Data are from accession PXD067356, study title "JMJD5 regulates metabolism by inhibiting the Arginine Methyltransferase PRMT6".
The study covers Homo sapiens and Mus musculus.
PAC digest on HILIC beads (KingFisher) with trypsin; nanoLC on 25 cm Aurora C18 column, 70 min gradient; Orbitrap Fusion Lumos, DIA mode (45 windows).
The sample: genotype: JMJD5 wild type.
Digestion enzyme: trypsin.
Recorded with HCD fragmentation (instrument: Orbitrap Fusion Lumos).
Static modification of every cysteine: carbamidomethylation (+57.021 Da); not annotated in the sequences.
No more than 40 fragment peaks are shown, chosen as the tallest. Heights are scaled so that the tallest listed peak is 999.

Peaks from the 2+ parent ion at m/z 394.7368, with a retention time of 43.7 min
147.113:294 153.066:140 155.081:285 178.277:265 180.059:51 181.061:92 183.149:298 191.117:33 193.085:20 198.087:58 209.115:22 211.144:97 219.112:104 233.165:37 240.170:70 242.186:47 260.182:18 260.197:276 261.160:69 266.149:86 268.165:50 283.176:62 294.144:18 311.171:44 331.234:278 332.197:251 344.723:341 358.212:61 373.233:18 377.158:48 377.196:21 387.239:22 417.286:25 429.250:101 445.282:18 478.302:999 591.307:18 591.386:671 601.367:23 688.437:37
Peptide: [Carbamyl]-GPIFALK [85%]
Modifications: carbamylation on the N-terminus | Chemical formula: C38H61N9O9 | Precursor mass error: -0.2 ppm | Share of listed intensity explained: 76% | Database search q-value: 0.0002 | Measured neutral mass: 787.459 Da | Order taken from the database: none
Fragment annotation:
478.30 y4
591.39 y5
344.72 y6²⁺
183.15 int(PI-CO)
147.11 y1
331.23 y3
260.20 y2
332.20 int(IFA)
219.11 int(FA)
429.25 int(PIFA)
211.14 int(PI)
261.16 int(IF)
283.18 a3
358.21 int(PIF)
198.09 b2
242.19 y2-H2O
311.17 b3
688.44 y6
233.17 int(IF-CO)
191.12 int(FA-CO)
445.28 int(IFAL)